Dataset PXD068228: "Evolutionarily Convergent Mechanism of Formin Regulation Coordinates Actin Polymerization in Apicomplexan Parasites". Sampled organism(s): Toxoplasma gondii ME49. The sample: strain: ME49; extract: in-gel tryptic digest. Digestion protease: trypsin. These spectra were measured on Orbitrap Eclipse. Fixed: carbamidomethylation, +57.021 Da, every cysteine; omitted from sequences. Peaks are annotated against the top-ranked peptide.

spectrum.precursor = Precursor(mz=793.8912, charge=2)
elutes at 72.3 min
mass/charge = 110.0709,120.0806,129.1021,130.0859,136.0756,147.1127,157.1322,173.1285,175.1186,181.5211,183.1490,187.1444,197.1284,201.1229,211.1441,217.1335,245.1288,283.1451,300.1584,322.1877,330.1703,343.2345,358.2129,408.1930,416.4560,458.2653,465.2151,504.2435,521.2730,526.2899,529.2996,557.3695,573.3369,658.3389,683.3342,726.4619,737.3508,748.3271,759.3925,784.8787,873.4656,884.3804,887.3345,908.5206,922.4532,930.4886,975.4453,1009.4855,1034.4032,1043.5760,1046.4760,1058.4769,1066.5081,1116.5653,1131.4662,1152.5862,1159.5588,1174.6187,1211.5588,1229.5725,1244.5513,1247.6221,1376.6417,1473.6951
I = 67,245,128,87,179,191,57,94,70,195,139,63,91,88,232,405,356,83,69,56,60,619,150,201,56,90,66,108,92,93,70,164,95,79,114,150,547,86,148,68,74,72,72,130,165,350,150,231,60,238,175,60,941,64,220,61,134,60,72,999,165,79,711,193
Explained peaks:
y_1 147.1127
y_3 343.2345
y_4 458.2653
y_5 529.2996
y_6 658.3389
y_7 759.3925
y_8 922.4532
y_9 1009.4855
y_10 1066.5081
y_11 1229.5725
y_12 1376.6417
y_13 1473.6951
y_13²⁺ 737.3508
b_2 211.1441
b_3 358.2129
b_4 521.2730
b_9 1058.4769
b_11 1244.5513
y_1-H2O 129.1021
y_1-NH3 130.0859
y_11-H2O 1211.5588
a_2 183.1490
internal-PV 197.1284
internal-PF-CO 217.1335
internal-PF 245.1288
internal-PFY 408.1930
internal-PFYG 465.2151
immonium F 120.0806
immonium Y 136.0756
Sequences that fit:
#1 IPFYGSYTEADPVK | confident
Mods: none
Formula: C75H107N15O23
Theoretical neutral mass: 1585.7664 Da
Error: +0.9 ppm
Intensity explained: 67%
Bond coverage: 12 of 13
Observed mass: 1585.768 Da
Stretches of unproven order: P12-V13